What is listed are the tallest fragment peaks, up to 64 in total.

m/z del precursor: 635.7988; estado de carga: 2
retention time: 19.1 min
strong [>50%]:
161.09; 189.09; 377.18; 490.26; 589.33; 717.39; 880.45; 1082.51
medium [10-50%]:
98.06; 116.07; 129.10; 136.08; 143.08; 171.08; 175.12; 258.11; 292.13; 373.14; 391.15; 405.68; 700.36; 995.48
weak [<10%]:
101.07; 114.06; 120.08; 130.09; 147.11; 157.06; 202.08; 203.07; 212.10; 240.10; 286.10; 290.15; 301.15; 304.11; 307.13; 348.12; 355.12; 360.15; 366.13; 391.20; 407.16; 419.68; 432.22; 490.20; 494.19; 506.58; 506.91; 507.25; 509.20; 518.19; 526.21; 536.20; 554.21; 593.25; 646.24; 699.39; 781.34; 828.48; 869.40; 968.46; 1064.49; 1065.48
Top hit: STSDYQVISDR
P(correct): 99%
Runners-up: -
Molecular formula: C52H83N15O22; Calculated monoisotopic mass: 1269.5837 Da; Error: -0.5 ppm; Cleavages seen: 9 of 10; From protein: Nucleoporin NUP35 (NUP35, Q8NFH5); Position in protein: 296-306; Taxon: Homo sapiens; Neutral mass: 1269.583 Da; Order not shown by the fragments: S1-T2
Identified fragments:
| m/z | ion |
|---|---|
| 1082.51 | y9 |
| 490.26 | y4 |
| 589.33 | y5 |
| 717.39 | y6 |
| 161.09 | a2 |
| 377.18 | y3 |
| 189.09 | b2 |
| 880.45 | y7 |
| 175.12 | y1 |
| 995.48 | y8 |
| 136.08 | immonium Y |
| 171.08 | b2-H2O |
| 258.11 | b3-H2O |
| 292.13 | YQ internal |
| 391.15 | b4 |
| 700.36 | y6-NH3 |
| 373.14 | b4-H2O |
| 526.21 | a5 |
| 203.07 | SD internal |
| 290.15 | y2 |
| 494.19 | SDYQ internal |
| 1064.49 | y9-H2O |
| 101.07 | immonium Q |
| 536.20 | b5-H2O |
| 360.15 | y3-NH3 |
| 366.13 | SDY internal |
| 348.12 | SDY-H2O internal |
| 554.21 | b5 |
| 1065.48 | y9-NH3 |
| 286.10 | TSD-H2O internal |
| 432.22 | y7-NH3++ |
| 407.16 | DYQ internal |
| 304.11 | TSD internal |
| 391.20 | YQV internal |
| 781.34 | b7 |

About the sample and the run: Species: Homo sapiens. Conditions of this sample: run type: fraction series; strain: Hep3B; material: cells; health: hepatocellular carcinoma; method: Q Exactive, data-dependent LC-MS/MS; fraction: fraction 18. The method of fragmentation was HCD.